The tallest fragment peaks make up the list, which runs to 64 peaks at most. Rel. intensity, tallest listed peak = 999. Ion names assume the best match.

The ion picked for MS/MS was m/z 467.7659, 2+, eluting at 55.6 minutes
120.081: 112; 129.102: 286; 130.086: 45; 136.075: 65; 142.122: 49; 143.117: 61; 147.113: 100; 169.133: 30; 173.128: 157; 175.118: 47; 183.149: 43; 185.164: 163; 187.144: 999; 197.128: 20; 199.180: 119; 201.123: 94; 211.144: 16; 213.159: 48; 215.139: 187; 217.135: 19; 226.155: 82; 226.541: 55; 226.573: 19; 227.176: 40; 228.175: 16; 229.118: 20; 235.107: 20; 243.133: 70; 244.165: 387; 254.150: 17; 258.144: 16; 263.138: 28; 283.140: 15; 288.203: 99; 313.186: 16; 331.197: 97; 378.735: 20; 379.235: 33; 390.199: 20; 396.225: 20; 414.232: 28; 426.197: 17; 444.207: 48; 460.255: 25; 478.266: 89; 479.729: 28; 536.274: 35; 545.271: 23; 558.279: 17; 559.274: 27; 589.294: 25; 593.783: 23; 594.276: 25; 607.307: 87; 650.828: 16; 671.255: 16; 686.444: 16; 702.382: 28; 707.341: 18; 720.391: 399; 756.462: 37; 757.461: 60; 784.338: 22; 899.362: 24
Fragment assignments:
F immonium: 120.081
y1-H2O: 129.102
y1-NH3: 130.086
y1: 147.113
a2: 187.144
b2-H2O: 197.128
int IL-CO: 199.180
b2: 215.139
y2-H2O: 226.155
int IL: 227.176
int FS: 235.107
int LE: 243.133
y2: 244.165
y3-H2O: 313.186
y3: 331.197
int LEF: 390.199
y4-H2O: 460.255
y4: 478.266
y5-H2O: 589.294
y5: 607.307
y6-H2O: 702.382
y6: 720.391
Assignment: TILEFSPK, very strong
Modifications: none | Formula: C44H71N9O13 | Monoisotopic mass: 933.5171 Da | Cleavages seen: 6 of 7 | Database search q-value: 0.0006 | Protein: Large ribosomal subunit protein uL22 (rplV, H9UD92) | Specificity: one end was not made by the enzyme | Residues the ladder does not order: T1-I2

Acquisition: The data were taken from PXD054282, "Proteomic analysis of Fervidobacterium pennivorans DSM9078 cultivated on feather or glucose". Biological source: Fervidobacterium pennivorans DSM 9078. Sample conditions: strain: DSM 9078; genome: CP003260. Digestion: trypsin. Acquired on Orbitrap Exploris 480.